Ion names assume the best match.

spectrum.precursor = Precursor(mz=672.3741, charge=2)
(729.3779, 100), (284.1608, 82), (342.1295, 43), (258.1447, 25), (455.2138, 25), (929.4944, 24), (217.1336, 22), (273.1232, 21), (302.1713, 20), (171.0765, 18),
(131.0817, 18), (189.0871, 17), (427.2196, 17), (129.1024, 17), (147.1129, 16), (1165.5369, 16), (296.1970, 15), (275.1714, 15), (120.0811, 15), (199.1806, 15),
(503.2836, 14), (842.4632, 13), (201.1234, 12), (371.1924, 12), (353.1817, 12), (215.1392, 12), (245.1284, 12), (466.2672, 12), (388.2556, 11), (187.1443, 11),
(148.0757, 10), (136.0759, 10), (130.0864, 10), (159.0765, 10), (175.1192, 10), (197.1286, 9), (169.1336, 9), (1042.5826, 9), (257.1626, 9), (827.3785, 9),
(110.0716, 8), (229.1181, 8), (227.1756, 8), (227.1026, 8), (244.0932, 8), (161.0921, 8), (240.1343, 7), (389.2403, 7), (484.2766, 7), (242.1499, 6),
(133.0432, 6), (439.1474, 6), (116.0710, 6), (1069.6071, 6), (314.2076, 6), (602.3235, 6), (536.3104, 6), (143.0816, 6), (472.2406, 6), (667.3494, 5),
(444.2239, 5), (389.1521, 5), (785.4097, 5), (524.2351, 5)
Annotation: {"y1-H2O+": 129.1024, "y1-NH3+": 130.0864, "y1+": 147.1129, "a2+": 161.0921, "b2-H2O+": 171.0765, "internal TL-CO": 187.1443, "b2+": 189.0871, "internal TL-H2O": 197.1286, "internal LL-CO": 199.1806, "internal LS": 201.1234, "internal TL": 215.1392, "internal PE": 227.1026, "internal LL": 227.1756, "internal DI": 229.1181, "internal IQ": 242.1499, "y2-H2O+": 257.1626, "y2-NH3+": 258.1447, "y2+": 275.1714, "b3-H2O+": 284.1608, "internal LLS-H2O": 296.1970, "b3+": 302.1713, "internal LLS": 314.2076, "internal PED": 342.1295, "y3+": 388.2556, "internal SIPE": 427.2196, "internal IPED": 455.2138, "b5-H2O+": 484.2766, "y4+": 503.2836, "y6+": 729.3779, "y7+": 842.4632, "y8+": 929.4944, "y9+": 1042.5826}
Suggested sequence: STLLSIPEDIQK
Posterior probability: 0.99
PTMs: none | Calculated monoisotopic mass: 1342.7344 Da | Intensity explained: 67% | Cleavages seen: 9 of 11 | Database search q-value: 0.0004 | Order not fixed by the main ion series: S1-T2, P7-E8

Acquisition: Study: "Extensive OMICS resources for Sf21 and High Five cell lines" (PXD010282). Species listed for the study: Spodoptera frugiperda and Trichoplusia ni. The sample: strain: Sf21; material: cells; extract: tryptic peptides, high pH reversed-phase prefractionated; method: MaxQuant Andromeda peak list, HCD FTMS. The proteins were cleaved with trypsin. The peak lists were processed by MaxQuant, which moves fragments of known charge to their 1+ m/z.